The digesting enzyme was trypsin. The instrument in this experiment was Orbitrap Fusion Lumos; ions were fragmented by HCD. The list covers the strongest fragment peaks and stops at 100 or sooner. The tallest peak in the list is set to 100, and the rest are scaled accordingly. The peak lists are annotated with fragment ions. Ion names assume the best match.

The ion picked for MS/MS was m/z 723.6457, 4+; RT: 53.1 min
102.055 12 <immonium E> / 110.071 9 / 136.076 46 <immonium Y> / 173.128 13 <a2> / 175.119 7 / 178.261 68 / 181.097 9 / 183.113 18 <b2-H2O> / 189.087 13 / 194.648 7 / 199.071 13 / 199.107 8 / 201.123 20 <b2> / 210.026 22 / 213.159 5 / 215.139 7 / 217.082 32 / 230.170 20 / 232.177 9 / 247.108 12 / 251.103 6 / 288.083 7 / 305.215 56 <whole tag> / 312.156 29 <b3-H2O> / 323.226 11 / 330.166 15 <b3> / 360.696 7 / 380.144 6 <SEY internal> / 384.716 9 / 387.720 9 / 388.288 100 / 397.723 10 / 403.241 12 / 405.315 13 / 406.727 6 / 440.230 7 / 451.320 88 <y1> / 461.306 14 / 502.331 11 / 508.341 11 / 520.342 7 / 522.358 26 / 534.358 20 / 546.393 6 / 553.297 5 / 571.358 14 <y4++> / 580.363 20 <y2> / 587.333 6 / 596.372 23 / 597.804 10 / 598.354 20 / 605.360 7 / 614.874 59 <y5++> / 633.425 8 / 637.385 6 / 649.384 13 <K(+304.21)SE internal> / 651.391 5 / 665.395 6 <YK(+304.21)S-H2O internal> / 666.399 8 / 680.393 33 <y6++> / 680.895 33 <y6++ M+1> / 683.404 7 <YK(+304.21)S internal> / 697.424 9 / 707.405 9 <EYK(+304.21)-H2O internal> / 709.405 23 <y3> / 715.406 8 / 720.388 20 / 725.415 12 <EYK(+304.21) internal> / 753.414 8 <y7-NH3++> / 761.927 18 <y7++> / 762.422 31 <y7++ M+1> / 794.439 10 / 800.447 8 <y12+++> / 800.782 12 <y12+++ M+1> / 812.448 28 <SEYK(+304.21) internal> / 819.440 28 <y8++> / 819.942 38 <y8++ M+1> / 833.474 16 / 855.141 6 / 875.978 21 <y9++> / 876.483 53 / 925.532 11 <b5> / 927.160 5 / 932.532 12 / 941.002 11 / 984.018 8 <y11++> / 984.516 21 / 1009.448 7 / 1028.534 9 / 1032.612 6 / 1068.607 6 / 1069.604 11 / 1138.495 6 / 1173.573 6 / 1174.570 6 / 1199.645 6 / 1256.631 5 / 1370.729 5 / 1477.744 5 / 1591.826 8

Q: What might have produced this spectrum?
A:
* LSEYK(+304.21)SELDYMSK(+304.21)EEK(+304.21)	99%

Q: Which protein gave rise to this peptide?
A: Titin (Ttn, A2ASS6), residues 34004 to 34019.

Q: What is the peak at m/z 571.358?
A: The annotation at m/z 571.358 is y4++, which stands for the last 4 residues (KEEK), charge 2+.